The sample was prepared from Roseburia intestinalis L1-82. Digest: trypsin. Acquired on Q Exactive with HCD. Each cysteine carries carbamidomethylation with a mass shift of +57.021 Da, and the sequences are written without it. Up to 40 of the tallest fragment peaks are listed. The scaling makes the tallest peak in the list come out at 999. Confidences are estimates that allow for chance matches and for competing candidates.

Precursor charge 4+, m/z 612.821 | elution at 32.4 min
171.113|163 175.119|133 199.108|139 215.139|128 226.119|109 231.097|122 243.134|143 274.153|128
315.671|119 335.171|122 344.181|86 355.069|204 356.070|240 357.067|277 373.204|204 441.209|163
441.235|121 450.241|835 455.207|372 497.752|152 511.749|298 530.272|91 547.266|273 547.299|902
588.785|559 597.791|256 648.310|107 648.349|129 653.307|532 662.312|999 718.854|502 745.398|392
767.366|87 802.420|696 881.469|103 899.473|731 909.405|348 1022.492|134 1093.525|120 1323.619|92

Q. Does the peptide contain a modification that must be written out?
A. No, none.

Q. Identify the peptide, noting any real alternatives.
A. LEEERDHIATELIPGPTPQFR
P(correct): 99%

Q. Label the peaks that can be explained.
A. y1 (175.119), y4 (547.299), y4^2 (274.153), y5 (648.349), y6 (745.398), y6^2 (373.204), y7 (802.420), y8 (899.473), b2 (243.134), b7 (909.405), b7^2 (455.207), b8 (1022.492), b8^2 (511.749), b9 (1093.525), b9^2 (547.266), b10^2 (597.791), b11 (1323.619), b11^2 (662.312), b12^2 (718.854), y4-17 (530.272), y5-18^2 (315.671), y8-18 (881.469), y8-18^2 (441.235), b10-18^2 (588.785), b11-18^2 (653.307), a2 (215.139), a3 (344.181), int(PT-28) (171.113), int(PT) (199.108), int(PQ) (226.119), int(TE) (231.097)

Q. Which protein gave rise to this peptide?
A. Iron hydrogenase 1 (RIL182_02332, A0AAQ2Z6R5), residues 27 to 47; it is shared, with other genes numbering 1.

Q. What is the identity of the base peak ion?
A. What appears at m/z 662.312 is b11^2, namely the first 11 residues (LEEERDHIATE), charge 2+.